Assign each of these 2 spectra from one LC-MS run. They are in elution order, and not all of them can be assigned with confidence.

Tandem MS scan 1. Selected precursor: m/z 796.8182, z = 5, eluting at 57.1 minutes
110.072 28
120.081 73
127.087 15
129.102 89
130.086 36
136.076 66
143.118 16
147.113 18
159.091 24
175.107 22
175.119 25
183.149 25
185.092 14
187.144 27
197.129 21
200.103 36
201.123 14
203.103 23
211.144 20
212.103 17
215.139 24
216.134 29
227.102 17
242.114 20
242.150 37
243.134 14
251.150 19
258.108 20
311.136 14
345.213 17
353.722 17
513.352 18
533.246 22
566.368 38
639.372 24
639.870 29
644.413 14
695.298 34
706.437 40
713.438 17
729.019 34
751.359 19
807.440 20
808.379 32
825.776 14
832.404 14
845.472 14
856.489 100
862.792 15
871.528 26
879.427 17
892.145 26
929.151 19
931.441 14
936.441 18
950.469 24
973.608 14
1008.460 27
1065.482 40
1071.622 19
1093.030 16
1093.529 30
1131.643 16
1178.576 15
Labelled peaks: no ion series assigned
Ranking: unknown

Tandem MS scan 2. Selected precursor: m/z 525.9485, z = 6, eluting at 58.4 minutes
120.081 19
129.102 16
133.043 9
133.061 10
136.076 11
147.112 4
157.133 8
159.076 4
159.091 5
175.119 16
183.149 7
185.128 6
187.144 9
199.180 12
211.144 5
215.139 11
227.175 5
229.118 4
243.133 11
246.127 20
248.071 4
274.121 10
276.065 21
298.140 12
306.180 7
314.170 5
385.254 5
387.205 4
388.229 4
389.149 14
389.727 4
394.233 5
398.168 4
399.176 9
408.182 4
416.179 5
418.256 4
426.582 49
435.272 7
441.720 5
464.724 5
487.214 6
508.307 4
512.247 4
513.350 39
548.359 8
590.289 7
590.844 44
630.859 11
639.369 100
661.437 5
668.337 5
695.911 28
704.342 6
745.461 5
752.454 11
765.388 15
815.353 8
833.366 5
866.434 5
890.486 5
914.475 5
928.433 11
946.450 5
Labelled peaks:
133.043,imm(C(cam))
157.133,AL-CO internal
159.076,AS internal
175.119,y_1+
183.149,LP-CO internal
185.128,AL internal
187.144,TL-CO internal
199.180,LL-CO internal
211.144,LP internal
215.139,TL internal
227.175,LL internal
229.118,LD internal
243.133,LE internal
246.127,C[Carbamidomethyl]I-CO internal
248.071,DC[Carbamidomethyl]-CO internal
274.121,C[Carbamidomethyl]I internal
276.065,DC[Carbamidomethyl] internal
306.180,y_5-NH3++
314.170,LEA internal
385.254,y_3+
387.205,C[Carbamidomethyl]IL internal
389.149,LDC[Carbamidomethyl] internal
394.233,y_10+++
398.168,b_4-H2O+
408.182,b_9-H2O++
416.179,b_4+
426.582,y_11+++
464.724,b_10-H2O++
487.214,b_5+
513.350,y_4+
590.844,y_10++
630.859,y_11-NH3++
639.369,y_11++
668.337,PTRPTD internal
695.911,y_12++
752.454,y_13++
815.353,b_9-H2O+
833.366,b_9+
928.433,b_10-H2O+
946.450,b_10+
Ranking:
1. KDGN[Deamidated]ASGTTLLEALDC[Carbamidomethyl]ILPPTRPTDKPLR (confidence 85%)

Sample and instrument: The material is from Homo sapiens. Protease: trypsin. Run on Q Exactive, fragmented with HCD.